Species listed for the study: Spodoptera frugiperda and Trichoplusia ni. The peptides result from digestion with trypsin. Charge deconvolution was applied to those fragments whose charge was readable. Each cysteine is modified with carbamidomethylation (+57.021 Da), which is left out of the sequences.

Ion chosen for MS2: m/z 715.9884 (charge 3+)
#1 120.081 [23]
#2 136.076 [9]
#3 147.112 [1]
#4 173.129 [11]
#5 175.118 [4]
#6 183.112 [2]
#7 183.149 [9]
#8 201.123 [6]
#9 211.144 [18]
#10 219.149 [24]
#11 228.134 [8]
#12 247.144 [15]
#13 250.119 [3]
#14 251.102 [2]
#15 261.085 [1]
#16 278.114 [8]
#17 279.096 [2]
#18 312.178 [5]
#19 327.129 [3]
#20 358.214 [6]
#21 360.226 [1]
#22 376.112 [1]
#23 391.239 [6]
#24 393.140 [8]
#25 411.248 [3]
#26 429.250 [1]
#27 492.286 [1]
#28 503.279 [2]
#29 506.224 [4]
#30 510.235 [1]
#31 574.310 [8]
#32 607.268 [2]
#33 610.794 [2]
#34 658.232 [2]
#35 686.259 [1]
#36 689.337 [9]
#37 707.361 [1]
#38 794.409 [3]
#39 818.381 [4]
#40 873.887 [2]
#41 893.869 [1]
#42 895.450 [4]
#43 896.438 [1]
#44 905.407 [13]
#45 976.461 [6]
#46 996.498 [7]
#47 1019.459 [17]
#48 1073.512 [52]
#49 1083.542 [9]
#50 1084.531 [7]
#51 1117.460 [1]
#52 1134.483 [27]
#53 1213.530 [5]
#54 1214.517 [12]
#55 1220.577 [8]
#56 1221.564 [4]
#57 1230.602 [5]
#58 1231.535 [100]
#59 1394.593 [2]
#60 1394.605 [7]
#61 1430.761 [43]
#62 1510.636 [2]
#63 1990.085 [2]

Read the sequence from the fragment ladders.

The precursor m/z of 715.9884 at charge 3+ translates to a neutral mass of 2144.943 Da.

Reading from the C-terminal end, the y series starts at water plus a proton (19.018):
y1 175.118: +156.100 = R
y2 312.178: +137.060 = H
y3 411.248: +99.070 = V
y4 574.310: +163.062 = Y
y5 689.337: +115.027 = D
y6 818.381: +129.044 = E
y7 905.407: +87.026 = S
y8 1019.459: +114.052 = N
y9 1134.483: +115.024 = a mass that would fit D
y10 1231.535: +97.052 = P
y11 1394.593: +163.058 = Y
How far from the last y ion to MH+? 751.36 = a gap of unknown composition

Series: b; read from: N-terminus; start: a proton (1.007):
b2 247.144: +246.137 = maybe F + V; order not shown
b3 360.226: +113.082 = L/I

From b 360.226, y 1394.593 and the neutral mass: 392.14 = a gap of unknown composition

These steps get as far as [gap 246.137]L[gap 392.14]YP[gap 115.024]NSEDYVHR, leaving the gaps open. L is written for L/I.

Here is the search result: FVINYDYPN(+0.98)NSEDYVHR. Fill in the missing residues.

- FV: calculated 246.137, observed 246.137
- NYD: calculated 392.133, observed 392.14
- N(+0.98): calculated 115.027, observed 115.024
The peptide's calculated mass is 2144.944 Da.

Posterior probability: 0.98
Matched peaks: 1231.535 y10; 1134.483 y9; 219.149 a2; 120.081 imm F; 1019.459 y8; 247.144 b2; 905.407 y7; 1214.517 y10-NH3; 136.076 imm Y; 689.337 y5; 393.140 int. NYD; 574.310 y4; 278.114 int. NY; 228.134 int. IN; 1213.530 y10-H2O; 312.178 y2; 506.224 int. INYD; 818.381 y6; 175.118 y1; 250.119 int. NY-CO; 411.248 y3; 327.129 int. PN(+0.98)N; 658.232 int. PN(+0.98)NSED; 279.096 int. YD; 1394.593 y11; 251.102 int. YD-CO; 607.268 y10-H2O²⁺; 1117.460 y9-NH3; 510.235 y8²⁺; 360.226 b3; 893.869 y14²⁺